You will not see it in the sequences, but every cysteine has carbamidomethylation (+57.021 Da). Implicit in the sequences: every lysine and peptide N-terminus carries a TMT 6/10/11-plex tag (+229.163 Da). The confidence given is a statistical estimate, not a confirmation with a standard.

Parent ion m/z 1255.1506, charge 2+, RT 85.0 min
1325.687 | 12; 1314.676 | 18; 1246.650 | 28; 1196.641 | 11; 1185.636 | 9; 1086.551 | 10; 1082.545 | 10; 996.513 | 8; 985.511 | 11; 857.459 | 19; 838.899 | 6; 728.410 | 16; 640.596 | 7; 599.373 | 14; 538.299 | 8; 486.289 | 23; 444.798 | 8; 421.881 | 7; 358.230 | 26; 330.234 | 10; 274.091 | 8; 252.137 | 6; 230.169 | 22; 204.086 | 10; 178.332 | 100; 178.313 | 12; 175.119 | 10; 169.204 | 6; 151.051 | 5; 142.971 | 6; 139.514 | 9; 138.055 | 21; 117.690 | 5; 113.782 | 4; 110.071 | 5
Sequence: QQLEEQTVELSTEVQSLYR, probability 99%
PTMs: only the fixed ones | Error: -1.8 ppm | Intensity explained: 48% | From protein: DNA repair protein RAD50 (RAD50, Q92878) | Protein positions: 885-903 | Protein's organism: Homo sapiens | Observed mass: 2508.287 Da | Order taken from the database: S11-Q15, S16-Y18
Labelled peaks:
| m/z | ion |
|---|---|
| 175.12 | y1 |
| 538.30 | y4 |
| 1082.55 | y9 |
| 358.23 | b1 |
| 486.29 | b2 |
| 599.37 | b3 |
| 728.41 | b4 |
| 857.46 | b5 |
| 985.51 | b6 |
| 1086.55 | b7 |
| 1185.64 | b8 |
| 1314.68 | b9 |
| 330.23 | a1 |
| 1246.65 | p-17^2 |
| 230.17 | intact tag |

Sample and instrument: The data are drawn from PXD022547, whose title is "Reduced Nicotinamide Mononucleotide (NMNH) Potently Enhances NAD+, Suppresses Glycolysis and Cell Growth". Sampled organism(s): Homo sapiens. Recorded for this sample: material: cultured cells. Digestion enzyme: trypsin. Acquired on Orbitrap Fusion Lumos with HCD.